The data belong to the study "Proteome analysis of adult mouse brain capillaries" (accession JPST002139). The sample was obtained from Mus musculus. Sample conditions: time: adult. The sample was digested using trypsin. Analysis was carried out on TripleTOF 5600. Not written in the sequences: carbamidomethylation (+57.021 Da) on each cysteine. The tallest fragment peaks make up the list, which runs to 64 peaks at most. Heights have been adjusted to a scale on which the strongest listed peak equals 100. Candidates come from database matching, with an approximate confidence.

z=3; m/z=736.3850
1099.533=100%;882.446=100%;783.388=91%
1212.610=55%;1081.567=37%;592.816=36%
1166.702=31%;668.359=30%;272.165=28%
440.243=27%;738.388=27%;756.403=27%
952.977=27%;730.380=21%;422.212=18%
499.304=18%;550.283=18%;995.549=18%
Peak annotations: 440.243 (y(3) +HQR), 668.359 (y(5) +LD), 783.388 (y(6) +D), 882.446 (y(7) +V), 995.549 (y(8) +L), 499.304 (b(4)), 756.403 (b(6) +QE), 1099.533 (b(9) +LDD), 550.283 (b(9)²⁺), 1212.610 (b(10) +L), 952.977 (b(16)²⁺), 738.388 (b(6)-H2O), 730.380 (precursor-H2O³⁺)
Peptide call: TRLQQELDDLLVDLDHQR [confident]
Intensity explained: 79%
Bond coverage: 9 of 17
Order not fixed by the main ion series: T1-Q4, Q5-E6, L7-D9, L14-D15, Q17-R18